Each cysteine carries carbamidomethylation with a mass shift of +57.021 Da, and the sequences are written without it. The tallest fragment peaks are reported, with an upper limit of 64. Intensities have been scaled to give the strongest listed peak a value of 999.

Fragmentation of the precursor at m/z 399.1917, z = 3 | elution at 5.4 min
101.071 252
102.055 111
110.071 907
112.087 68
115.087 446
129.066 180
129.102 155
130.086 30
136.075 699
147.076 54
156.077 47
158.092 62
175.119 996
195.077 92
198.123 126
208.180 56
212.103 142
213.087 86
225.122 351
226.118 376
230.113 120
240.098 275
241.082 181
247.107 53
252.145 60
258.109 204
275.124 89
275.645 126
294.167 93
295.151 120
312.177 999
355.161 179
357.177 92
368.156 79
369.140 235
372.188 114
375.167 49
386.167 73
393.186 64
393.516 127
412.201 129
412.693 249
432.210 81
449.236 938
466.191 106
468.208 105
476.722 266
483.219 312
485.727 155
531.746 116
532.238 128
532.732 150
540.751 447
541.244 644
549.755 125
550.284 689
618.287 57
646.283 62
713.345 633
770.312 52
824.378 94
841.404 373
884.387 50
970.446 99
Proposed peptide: PQEQYTHHR
Assignment confidence: very high, 99%
PTMs: none
Monoisotopic mass: 1194.5530 Da
Precursor error: +0.2 ppm
Matched intensity: 83%
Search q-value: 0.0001
Protein: Delta-sarcoglycan (SGCD, Q92629)
Position in protein: 2-10
Observed mass: 1194.553 Da
Order not fixed by the main ion series: none
Peak assignments:
175.119,y1
312.177,y2
449.236,y3
225.122,y3++
550.284,y4
275.645,y4++
713.345,y5
357.177,y5++
841.404,y6
970.446,y7
485.727,y7++
549.755,y8++
226.118,b2
355.161,b3
483.219,b4
646.283,b5
884.387,b7
158.092,y1-NH3
294.167,y2-H2O
295.151,y2-NH3
432.210,y3-NH3
824.378,y6-NH3
412.201,y6-H2O++
412.693,y6-NH3++
476.722,y7-H2O++
540.751,y8-H2O++
541.244,y8-NH3++
466.191,b4-NH3
198.123,a2
618.287,a5
393.186,p-H2O+++
393.516,p-NH3+++
230.113,internal QE-CO
240.098,internal QE-H2O
258.109,internal QE
275.124,internal HH
368.156,internal QEQ-H2O
386.167,internal QEQ
101.071,immonium Q
102.055,immonium E
110.071,immonium H
112.087,immonium R-NH3
136.075,immonium Y

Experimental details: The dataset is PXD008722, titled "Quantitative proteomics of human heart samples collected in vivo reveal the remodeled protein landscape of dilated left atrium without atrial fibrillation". Sampled organism(s): Homo sapiens. The sample: material: right atrium biopsy; clinical group: mitral valve regurgitation; fraction: 10. Digestion enzyme: trypsin. MS/MS on Q Exactive, fragmentation by HCD.